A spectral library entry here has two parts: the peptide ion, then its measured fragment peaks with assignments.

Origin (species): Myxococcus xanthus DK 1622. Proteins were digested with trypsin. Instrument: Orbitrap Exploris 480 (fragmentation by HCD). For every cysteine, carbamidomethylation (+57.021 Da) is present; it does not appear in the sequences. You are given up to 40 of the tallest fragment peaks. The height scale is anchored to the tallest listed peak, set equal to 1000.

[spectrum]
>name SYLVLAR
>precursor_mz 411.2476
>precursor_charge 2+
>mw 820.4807
m/z (Th)	norm. int.	label
251.102	303	b2
254.161	258
262.151	253
283.144	108
290.167	133
303.145	88
303.203	116
305.161	123
317.218	157
318.180	93
322.188	469
352.679	196
354.225	107
359.240	296	y3
375.239	125
377.193	293
382.221	96
388.256	290
401.740	129
416.287	146
429.216	86
432.258	707
458.308	566	y4
485.251	701
487.324	255
491.272	169
498.756	151
507.270	586
529.371	149
571.393	1000	y5
574.310	131
579.326	783
588.800	112
602.303	342
632.312	391
634.391	312
662.413	430
721.379	103
743.352	287
749.370	89
Match confidence: 90%